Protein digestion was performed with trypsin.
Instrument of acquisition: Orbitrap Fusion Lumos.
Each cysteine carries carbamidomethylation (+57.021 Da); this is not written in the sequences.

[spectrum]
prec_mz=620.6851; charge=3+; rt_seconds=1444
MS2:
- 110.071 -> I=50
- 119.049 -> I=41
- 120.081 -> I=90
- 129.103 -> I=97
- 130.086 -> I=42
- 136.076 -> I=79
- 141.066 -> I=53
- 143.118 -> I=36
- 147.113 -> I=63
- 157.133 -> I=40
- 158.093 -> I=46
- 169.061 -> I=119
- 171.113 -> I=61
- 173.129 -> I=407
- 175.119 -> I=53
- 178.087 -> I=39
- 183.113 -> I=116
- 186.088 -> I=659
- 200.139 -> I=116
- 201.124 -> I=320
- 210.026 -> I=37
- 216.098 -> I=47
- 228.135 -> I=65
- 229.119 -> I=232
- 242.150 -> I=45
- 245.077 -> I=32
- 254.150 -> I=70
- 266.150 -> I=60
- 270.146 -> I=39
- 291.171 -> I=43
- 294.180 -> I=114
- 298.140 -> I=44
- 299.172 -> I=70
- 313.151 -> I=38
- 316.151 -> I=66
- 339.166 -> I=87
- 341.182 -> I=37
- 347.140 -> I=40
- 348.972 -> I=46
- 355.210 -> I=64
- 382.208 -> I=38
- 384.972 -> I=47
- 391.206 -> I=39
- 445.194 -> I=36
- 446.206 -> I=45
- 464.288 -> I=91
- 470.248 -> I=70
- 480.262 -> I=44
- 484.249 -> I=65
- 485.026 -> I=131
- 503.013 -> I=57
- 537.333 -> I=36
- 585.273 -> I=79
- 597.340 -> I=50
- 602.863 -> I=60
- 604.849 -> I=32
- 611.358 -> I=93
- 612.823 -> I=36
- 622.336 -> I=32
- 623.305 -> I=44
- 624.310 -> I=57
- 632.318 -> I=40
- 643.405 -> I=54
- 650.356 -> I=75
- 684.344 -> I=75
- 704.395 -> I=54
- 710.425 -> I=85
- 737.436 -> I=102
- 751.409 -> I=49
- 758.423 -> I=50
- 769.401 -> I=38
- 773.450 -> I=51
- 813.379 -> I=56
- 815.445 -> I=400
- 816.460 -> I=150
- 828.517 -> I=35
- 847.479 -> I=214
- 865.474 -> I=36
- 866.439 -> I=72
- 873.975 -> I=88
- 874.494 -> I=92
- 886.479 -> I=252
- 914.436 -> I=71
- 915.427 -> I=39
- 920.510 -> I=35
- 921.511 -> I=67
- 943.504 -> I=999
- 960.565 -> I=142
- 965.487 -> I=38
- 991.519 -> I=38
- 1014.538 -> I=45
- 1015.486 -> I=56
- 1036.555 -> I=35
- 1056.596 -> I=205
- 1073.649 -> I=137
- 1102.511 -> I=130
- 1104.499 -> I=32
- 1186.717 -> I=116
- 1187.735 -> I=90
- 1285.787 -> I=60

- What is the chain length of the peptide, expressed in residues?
  17 residues.

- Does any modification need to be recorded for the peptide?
  No reportable modification.

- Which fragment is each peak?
  147.113 is y1; 355.210 is y3; 484.249 is y4; 597.340 is y5; 299.172 is y5²⁺; 710.425 is y6; 847.479 is y7; 960.565 is y8; 1073.649 is y9; 537.333 is y9²⁺; 643.405 is y11²⁺; 737.436 is y13²⁺; 873.975 is y16²⁺; 229.119 is b2; 316.151 is b3; 129.103 is y1-H2O; 130.086 is y1-NH3; 200.139 is y2-H2O; 865.474 is y16-NH3²⁺; 298.140 is b3-H2O; 201.124 is a2; 216.098 is int(SAG); 347.140 is int(SAGM); 110.071 is immonium H

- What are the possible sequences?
  IDSAGMVLLIHLIEHAK
Conf.: 99%
Also possible: none
Another precursor seems to contribute: SLSIEDISTTEVDGHTR, 3+, precursor 620.64. Ions: 175.119 is y1; 470.248 is y4; 585.273 is y5; 684.344 is y6; 914.436 is y8; 1015.486 is y9; 1102.511 is y10